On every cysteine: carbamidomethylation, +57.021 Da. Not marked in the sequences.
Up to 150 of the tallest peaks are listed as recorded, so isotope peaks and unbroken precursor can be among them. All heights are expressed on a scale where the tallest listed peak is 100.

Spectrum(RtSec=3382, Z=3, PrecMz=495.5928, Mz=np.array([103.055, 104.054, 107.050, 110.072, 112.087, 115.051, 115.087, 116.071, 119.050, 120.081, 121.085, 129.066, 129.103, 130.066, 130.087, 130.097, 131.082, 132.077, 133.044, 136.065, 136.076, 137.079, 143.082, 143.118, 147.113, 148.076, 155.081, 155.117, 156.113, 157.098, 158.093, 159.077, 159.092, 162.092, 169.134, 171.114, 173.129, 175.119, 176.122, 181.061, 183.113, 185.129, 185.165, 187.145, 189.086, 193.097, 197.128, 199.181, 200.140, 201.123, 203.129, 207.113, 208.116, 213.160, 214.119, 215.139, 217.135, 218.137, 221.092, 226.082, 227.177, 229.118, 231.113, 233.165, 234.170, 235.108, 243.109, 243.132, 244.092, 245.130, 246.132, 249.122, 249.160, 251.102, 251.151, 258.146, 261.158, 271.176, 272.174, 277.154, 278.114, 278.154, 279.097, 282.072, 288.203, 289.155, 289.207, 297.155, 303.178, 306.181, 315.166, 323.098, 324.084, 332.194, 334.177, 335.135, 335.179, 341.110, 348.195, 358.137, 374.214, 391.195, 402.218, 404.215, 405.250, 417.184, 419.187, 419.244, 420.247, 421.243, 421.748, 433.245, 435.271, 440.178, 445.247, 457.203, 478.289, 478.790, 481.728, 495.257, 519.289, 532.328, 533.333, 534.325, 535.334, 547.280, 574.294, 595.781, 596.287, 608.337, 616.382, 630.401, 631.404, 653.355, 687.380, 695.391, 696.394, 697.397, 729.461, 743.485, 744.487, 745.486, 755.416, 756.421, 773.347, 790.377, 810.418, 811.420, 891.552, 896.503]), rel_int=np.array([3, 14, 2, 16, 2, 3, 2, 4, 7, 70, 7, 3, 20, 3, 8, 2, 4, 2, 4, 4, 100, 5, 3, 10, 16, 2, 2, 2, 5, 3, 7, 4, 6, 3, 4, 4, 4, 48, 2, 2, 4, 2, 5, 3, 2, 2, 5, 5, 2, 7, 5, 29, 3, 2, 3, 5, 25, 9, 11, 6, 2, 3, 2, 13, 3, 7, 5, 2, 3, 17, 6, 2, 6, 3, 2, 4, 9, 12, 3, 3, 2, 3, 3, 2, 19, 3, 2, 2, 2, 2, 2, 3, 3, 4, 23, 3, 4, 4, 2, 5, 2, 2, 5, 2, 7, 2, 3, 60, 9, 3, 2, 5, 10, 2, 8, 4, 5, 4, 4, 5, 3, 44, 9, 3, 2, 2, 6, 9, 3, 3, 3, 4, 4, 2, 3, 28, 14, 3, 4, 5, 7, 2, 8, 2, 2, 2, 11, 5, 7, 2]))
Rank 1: YGIVNQDYIMLR (prob. 99%)
Chemical formula: C67H105N17O19S; Calculated monoisotopic mass: 1483.7493 Da; Error: +4.9 ppm; Bonds covered: 9 of 11; Observed mass: 1483.757 Da; Residues whose order the peaks leave open: Y1-G2, N5-Q6
Annotation: y1 at 175.119; y2 at 288.203; y3 at 419.244; y4 at 532.328; y5 at 695.391; y5++ at 348.195; y6 at 810.418; b2 at 221.092; b3 at 334.177; b4 at 433.245; b7 at 790.377; y1-NH3 at 158.093; y2-NH3 at 271.176; y3-NH3 at 402.218; b7-NH3 at 773.347; a2 at 193.097; a3 at 306.181; a4 at 405.250; int GI-CO at 143.118; int GI at 171.114; int IV-CO at 185.165; int IV at 213.160; int VN at 214.119; int IM-CO at 217.135; int NQ at 243.109; int QD at 244.092; int IM at 245.130; int YI-CO at 249.160; int DY-CO at 251.102; int YI at 277.154; int DY at 279.097; int NQD at 358.137; int VNQD at 457.203; imm. M at 104.054; imm. R-NH3 at 112.087; imm. Y at 136.076; imm. Y iso1 at 137.079; y1 iso1 at 176.122; int IM-CO iso1 at 218.137; int IM iso1 at 246.132; y2 iso1 at 289.207; b3 iso1 at 335.179; y3 iso1 at 420.247; y4 iso1 at 533.333; y5 iso1 at 696.394; y5 iso2 at 697.397; y6 iso1 at 811.420

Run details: Protein digestion was performed with trypsin. Fragmentation | HCD.